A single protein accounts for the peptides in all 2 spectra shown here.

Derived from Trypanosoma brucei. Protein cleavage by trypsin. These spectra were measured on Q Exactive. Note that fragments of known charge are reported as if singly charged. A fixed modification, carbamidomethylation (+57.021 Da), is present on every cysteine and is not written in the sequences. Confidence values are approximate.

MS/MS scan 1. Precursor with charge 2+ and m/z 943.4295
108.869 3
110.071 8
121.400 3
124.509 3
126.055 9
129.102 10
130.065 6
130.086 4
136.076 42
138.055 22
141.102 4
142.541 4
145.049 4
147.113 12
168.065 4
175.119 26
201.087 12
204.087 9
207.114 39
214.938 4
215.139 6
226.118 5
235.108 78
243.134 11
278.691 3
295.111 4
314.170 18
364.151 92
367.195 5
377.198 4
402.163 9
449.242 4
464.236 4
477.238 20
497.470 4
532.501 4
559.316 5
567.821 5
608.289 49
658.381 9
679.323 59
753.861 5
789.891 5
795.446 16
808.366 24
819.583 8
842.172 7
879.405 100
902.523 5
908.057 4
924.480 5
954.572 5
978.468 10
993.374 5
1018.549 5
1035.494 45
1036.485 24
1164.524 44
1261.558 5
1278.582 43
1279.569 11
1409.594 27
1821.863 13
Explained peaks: y1 at 147.113, y3 at 377.198, y4 at 464.236, y6 at 608.289, y7 at 679.323, y8 at 808.366, y9 at 879.405, y10 at 978.468, y11 at 1035.494, y12 at 1164.524, y14 at 1409.594, b2 at 235.108, b3 at 364.151, b4 at 477.238, b12 at 1278.582, y1-H2O at 129.102, y1-NH3 at 130.086, b12-NH3 at 1261.558, a2 at 207.114, a4 at 449.242, int. AE at 201.087, int. EL-CO at 215.139, int. EL at 243.134, int. AEL at 314.170, Y immonium at 136.076
Peptide call: YAELMNEGVAEAGSSTEK
Certainty: very strong, 99%
Other possibilities: n/a

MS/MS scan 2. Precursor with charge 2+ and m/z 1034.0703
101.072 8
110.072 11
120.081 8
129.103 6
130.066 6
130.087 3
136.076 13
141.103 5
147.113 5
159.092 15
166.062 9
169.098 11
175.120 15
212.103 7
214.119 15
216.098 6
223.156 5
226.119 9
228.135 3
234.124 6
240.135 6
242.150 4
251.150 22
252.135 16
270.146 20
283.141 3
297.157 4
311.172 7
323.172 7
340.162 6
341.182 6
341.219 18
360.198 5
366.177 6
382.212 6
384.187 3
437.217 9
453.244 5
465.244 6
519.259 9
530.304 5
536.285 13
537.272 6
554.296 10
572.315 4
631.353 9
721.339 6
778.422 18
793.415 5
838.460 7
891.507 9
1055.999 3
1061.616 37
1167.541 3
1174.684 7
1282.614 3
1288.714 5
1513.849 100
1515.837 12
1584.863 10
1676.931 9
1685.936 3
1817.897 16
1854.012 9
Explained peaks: y1 at 175.120, y3 at 360.198, y5 at 530.304, y6 at 631.353, y7 at 778.422, y8 at 891.507, y10 at 1061.616, y11 at 1174.684, y12 at 1288.714, y14 at 1513.849, y15 at 1584.863, y16 at 1685.936, y18 at 1854.012, b2 at 214.119, b3 at 311.172, b4 at 382.212, b6 at 554.296, b5-H2O at 465.244, b6-H2O at 536.285, b6-NH3 at 537.272, int. PA-CO at 141.103, int. PA at 169.098, int. NP at 212.103, int. PQ at 226.119, int. NI at 228.135, int. GIA at 242.150, int. PAT-H2O at 252.135, int. PAT at 270.146, int. NPA at 283.141, int. APQ at 297.157, int. PQN at 340.162, int. PATA at 341.182, int. NPAT at 384.187, int. PQNI at 453.244, Q immonium at 101.072, F immonium at 120.081
Peptide call: VNPATAPQNIGLIFTGIANR
Certainty: very strong, 99%
Other possibilities: n/a

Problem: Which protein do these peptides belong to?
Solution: Vacuolar protein sorting-associated protein 35 (Tb10.70.5460, Q38C17).

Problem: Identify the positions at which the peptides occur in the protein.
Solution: YAELMNEGVAEAGSSTEK (334-351), VNPATAPQNIGLIFTGIANR (427-446).

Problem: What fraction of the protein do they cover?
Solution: A total of 38 of 933 residues (4%).